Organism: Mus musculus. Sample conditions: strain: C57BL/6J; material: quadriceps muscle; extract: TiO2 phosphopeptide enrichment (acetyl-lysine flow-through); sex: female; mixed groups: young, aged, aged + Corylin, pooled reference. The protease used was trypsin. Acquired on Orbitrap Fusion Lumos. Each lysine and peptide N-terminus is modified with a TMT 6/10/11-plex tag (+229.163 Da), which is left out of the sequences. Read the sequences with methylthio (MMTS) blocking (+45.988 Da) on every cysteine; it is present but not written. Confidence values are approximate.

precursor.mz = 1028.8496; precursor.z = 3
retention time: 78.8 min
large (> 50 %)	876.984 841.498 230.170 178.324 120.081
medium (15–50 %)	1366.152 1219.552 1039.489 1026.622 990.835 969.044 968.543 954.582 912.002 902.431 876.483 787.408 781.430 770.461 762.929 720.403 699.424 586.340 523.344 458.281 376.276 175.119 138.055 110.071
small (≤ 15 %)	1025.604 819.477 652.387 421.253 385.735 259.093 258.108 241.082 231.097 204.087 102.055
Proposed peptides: no confident match
Neutral mass: 3083.527 Da